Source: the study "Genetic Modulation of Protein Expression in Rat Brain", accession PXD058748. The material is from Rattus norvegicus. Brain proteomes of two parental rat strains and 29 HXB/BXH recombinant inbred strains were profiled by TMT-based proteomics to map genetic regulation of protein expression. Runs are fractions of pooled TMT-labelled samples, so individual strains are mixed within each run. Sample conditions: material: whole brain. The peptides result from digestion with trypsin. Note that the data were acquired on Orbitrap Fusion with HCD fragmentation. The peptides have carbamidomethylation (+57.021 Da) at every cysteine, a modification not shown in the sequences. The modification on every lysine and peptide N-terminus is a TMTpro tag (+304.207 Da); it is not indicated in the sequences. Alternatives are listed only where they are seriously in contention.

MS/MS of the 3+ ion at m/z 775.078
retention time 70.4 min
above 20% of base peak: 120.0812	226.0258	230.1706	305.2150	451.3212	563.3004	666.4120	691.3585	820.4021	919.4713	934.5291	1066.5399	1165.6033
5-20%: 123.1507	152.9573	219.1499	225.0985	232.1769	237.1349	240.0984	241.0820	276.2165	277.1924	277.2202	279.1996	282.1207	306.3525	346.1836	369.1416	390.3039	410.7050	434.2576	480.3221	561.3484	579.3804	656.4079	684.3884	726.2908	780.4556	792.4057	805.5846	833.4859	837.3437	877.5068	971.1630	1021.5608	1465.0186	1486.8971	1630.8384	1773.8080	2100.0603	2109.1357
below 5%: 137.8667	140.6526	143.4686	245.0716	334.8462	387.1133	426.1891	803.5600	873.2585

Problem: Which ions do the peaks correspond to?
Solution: [(451.3212, "y1 +K"), (579.3804, "y2 +Q"), (666.4120, "y3 +S"), (780.4556, "y4 +N"), (877.5068, "y5 +P"), (934.5291, "y6 +G"), (1021.5608, "y7 +S"), (434.2576, "b1 +E"), (563.3004, "b2 +E"), (691.3585, "b3 +Q"), (820.4021, "b4 +E"), (919.4713, "b5 +V"), (1066.5399, "b6 +F"), (1165.6033, "b7 +V"), (792.4057, "a4"), (225.0985, "int HS"), (237.1349, "int VH"), (282.1207, "int HSG"), (120.0812, "immonium F"), (305.2150, "cleaved tag")]

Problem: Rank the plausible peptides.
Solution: EEQEVFVHSGPNSQK
Est. probability: 0.99
Other possibilities: none found

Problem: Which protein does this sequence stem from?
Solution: A-kinase anchor protein 12 (Akap12, Q5QD51), residues 1247 to 1261.

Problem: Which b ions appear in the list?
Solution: b1, b2, b3, b4, b5, b6 and b7.